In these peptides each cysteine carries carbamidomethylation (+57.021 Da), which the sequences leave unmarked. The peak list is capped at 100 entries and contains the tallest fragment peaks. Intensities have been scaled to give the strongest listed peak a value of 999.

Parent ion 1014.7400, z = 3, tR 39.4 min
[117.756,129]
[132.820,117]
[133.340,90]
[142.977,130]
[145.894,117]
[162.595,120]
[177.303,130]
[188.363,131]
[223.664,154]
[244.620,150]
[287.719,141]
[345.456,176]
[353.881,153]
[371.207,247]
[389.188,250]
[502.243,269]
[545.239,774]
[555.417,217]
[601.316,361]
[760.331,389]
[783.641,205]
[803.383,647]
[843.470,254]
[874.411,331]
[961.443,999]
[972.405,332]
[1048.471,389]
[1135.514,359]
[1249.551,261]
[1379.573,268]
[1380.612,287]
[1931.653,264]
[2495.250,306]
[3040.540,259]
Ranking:
  PGDFQSQWDEDDNEDESSSASDVMSHK (confidence 0.90)
Mods: none
Backbone bonds with an ion: 11 of 26
Protein's organism: Homo sapiens
Precursor neutral mass: 3041.198 Da
Residues the ladder does not order: P1-Q5, S6-Q7, W8-E14, D15-E16, S21-D22, S25-K27
Fragment assignments: y3 (371.207), y4 (502.243), b5 (545.239), y5 (601.316), b7 (760.331), y7 (803.383), y8 (874.411), y9 (961.443), y10 (1048.471), y11 (1135.514), y13 (1379.573)

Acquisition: Sample from Homo sapiens. Digest: trypsin. Frag. method: HCD.